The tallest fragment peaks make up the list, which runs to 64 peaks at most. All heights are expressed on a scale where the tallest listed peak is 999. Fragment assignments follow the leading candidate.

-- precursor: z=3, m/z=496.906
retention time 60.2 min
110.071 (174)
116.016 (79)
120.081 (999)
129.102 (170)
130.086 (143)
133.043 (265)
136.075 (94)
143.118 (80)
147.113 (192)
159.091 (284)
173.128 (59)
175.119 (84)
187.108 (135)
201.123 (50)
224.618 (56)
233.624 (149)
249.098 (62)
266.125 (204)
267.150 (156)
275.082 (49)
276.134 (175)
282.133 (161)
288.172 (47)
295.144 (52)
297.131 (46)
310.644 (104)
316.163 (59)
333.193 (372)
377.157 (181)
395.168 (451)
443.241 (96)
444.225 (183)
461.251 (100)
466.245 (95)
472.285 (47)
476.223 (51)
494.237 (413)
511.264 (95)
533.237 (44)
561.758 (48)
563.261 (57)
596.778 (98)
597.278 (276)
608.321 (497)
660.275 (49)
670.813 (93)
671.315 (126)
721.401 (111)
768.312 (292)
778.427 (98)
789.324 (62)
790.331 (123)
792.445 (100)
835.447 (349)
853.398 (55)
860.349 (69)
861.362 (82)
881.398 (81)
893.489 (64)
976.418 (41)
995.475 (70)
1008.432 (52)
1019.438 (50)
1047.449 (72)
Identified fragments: 147.11 = y1, 333.19 = y2, 461.25 = y3, 608.32 = y4, 721.40 = y5, 778.43 = y6, 835.45 = y7, 995.48 = y8, 266.13 = b2, 395.17 = b3, 494.24 = b4, 768.31 = b7, 881.40 = b8, 129.10 = y1-H2O, 130.09 = y1-NH3, 316.16 = y2-NH3, 443.24 = y3-H2O, 444.23 = y3-NH3, 249.10 = b2-NH3, 377.16 = b3-H2O, 476.22 = b4-H2O, 466.25 = a4, 853.40 = a8, 275.08 = int. C(cam)GG, 276.13 = int. FQ, 110.07 = Imm-H, 120.08 = Imm-F, 133.04 = Imm-C(cam), 159.09 = Imm-W
Putative peptide: HQEVC(cam)GGLFQWK (confidence 0.99)
Mods: carbamidomethylation on C5
Chemical formula: C67H97N19O18S
Monoisotopic mass: 1487.6980 Da
Backbone bonds with an ion: 10 of 11
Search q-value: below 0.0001
From protein: Lipase (TGME49_262400, S8F4M1)
Position in protein: 530-541
Organism: Toxoplasma gondii

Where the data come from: Taxon: Toxoplasma gondii ME49. Experimental condition: strain: ME49; extract: in-gel tryptic digest. Protease used: trypsin. MS used: Orbitrap Eclipse.